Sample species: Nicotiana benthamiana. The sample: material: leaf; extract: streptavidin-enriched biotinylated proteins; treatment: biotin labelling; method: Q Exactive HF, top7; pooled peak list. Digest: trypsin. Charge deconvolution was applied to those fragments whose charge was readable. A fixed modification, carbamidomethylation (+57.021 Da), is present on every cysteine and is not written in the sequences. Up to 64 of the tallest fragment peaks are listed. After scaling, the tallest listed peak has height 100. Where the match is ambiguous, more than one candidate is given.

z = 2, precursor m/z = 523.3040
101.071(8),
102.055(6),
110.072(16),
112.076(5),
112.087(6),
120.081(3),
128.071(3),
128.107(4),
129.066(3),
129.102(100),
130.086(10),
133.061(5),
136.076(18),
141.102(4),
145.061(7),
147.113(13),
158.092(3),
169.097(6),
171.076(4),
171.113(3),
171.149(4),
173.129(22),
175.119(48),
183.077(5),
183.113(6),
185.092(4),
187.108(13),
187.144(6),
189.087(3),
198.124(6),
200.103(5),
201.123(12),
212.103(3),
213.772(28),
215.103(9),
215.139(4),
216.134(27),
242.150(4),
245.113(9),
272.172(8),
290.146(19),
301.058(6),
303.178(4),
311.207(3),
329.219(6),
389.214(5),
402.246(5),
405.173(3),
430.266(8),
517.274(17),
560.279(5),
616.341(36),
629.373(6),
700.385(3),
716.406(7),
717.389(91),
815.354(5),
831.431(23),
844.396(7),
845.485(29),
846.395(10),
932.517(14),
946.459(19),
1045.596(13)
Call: LSKTVQVDR (confident)
Modifications: none
Calculated mass: 1044.5928 Da
Precursor mass error: +0.7 ppm
Backbone bonds with an ion: 8 of 8
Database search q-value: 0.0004
Peak annotations:
101.071: immonium Q
112.087: immonium R-NH3
158.092: y1-NH3
173.129: a2
175.119: y1
183.113: b2-H2O
201.123: b2
290.146: y2
311.207: b3-H2O
329.219: b3
389.214: y3
430.266: b4
517.274: y4
616.341: y5
717.389: y6
845.485: y7
932.517: y8
1045.596: prec